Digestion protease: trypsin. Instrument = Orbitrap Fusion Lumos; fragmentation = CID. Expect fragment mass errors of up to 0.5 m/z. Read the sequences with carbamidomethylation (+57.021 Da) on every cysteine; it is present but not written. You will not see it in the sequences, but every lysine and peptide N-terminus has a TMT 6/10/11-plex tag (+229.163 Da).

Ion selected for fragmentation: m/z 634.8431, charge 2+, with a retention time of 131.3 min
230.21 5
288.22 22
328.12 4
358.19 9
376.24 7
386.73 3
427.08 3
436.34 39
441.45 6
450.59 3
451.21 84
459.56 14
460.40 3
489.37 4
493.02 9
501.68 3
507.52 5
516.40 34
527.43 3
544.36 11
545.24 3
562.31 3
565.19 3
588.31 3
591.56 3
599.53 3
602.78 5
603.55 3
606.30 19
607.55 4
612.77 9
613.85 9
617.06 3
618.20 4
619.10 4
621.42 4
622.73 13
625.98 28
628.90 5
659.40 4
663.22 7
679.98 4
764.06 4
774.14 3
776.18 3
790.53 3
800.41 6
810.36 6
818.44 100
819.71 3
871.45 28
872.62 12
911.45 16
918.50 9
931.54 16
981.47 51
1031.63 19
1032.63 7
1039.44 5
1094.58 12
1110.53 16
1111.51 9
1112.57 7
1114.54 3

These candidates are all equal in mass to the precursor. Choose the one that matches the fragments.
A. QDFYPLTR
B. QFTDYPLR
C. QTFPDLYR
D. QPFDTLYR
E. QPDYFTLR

(C)
b and y ions that find a matching peak: 3 for A, 8 for B, 10 for C, 7 for D and 5 for E.

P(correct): 99%
Annotation:
358.19: b1
451.21: y3
588.31: b3-H2O
606.30: b3
625.98: precursor-H2O 2+
800.41: b5-H2O
810.36: y6
818.44: b5
911.45: y7
931.54: b6
1094.58: b7